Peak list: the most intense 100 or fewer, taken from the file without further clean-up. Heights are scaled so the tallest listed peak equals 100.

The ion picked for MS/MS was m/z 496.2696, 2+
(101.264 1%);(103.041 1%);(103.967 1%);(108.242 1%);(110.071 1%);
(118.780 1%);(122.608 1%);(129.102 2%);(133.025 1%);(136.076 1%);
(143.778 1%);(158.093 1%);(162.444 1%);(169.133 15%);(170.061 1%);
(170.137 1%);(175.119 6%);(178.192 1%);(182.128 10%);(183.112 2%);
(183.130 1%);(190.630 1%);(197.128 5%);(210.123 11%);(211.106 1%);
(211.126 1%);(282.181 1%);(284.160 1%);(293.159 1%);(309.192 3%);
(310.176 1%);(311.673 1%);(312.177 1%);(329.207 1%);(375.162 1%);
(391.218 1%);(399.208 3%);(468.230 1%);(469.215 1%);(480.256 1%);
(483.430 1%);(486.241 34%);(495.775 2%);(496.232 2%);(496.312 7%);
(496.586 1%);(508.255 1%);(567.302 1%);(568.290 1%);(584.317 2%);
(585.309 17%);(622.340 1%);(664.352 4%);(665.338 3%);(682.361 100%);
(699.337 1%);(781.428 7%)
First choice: [Gln->pyro-Glu]-QVVPVSSHR [99%]
Modifications: cyclisation to pyroglutamate on the N-terminus | Theoretical neutral mass: 990.5247 Da | Precursor error: -0.0 ppm | Bond coverage: 7 of 8 | Precursor neutral mass: 990.525 Da
Explained peaks: imm H = 110.071 | y1-NH3 = 158.093 | internal VP-CO = 169.133 | internal VP-CO isotope = 170.137 | y1 = 175.119 | a2 = 183.112 | internal VP = 197.128 | b2 = 211.106 | a3 = 282.181 | internal PVS = 284.160 | y5²⁺ = 293.159 | b3 = 310.176 | y2 = 312.177 | y7²⁺ = 391.218 | y3 = 399.208 | y4-H2O = 468.230 | y4-NH3 = 469.215 | y4 = 486.241 | y5-H2O = 567.302 | y5 = 585.309 | y6-H2O = 664.352 | y6-NH3 = 665.338 | y6 = 682.361 | y7 = 781.428

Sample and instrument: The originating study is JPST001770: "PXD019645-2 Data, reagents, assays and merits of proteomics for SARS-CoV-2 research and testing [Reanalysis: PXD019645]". The protease used was trypsin. MS/MS acquired on Orbitrap Fusion Lumos.